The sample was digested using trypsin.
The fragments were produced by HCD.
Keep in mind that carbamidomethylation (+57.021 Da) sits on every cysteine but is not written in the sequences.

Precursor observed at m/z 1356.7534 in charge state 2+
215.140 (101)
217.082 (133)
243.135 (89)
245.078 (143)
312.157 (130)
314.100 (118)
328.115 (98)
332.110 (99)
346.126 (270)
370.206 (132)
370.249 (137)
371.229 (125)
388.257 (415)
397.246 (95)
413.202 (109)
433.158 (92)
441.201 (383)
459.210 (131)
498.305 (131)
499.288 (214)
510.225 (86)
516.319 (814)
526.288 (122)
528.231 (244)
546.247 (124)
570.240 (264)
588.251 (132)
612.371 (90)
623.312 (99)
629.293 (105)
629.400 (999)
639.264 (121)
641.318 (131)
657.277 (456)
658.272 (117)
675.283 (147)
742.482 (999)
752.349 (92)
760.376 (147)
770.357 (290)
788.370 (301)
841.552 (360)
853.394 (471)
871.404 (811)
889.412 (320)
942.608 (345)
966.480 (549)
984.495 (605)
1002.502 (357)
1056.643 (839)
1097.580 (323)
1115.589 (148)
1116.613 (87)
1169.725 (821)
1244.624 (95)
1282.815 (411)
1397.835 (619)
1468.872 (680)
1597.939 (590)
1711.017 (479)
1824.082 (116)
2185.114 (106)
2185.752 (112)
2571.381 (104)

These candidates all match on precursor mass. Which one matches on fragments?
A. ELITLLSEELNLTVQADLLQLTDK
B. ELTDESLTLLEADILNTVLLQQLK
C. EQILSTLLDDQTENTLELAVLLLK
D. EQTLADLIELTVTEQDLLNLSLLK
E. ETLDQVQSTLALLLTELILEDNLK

The answer is B, ELTDESLTLLEADILNTVLLQQLK.

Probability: 99%
Peak annotations: 388.257 is y(3) | 516.319 is y(4) | 629.400 is y(5) | 742.482 is y(6) | 841.552 is y(7) | 942.608 is y(8) | 1056.643 is y(9) | 1169.725 is y(10) | 1282.815 is y(11) | 1397.835 is y(12) | 1468.872 is y(13) | 1597.939 is y(14) | 1711.017 is y(15) | 1824.082 is y(16) | 243.135 is b(2) | 459.210 is b(4) | 588.251 is b(5) | 675.283 is b(6) | 788.370 is b(7) | 889.412 is b(8) | 1002.502 is b(9) | 1115.589 is b(10) | 1244.624 is b(11) | 371.229 is y(3)-NH3 | 498.305 is y(4)-H2O | 499.288 is y(4)-NH3 | 612.371 is y(5)-NH3 | 441.201 is b(4)-H2O | 570.240 is b(5)-H2O | 657.277 is b(6)-H2O | 770.357 is b(7)-H2O | 871.404 is b(8)-H2O | 984.495 is b(9)-H2O | 1097.580 is b(10)-H2O | 215.140 is a(2) | 760.376 is a(7) | 217.082 is int(TD) | 245.078 is int(DE) | 314.100 is int(DES-H2O) | 328.115 is int(TDE-H2O) | 332.110 is int(DES) | 346.126 is int(TDE) | 433.158 is int(TDES)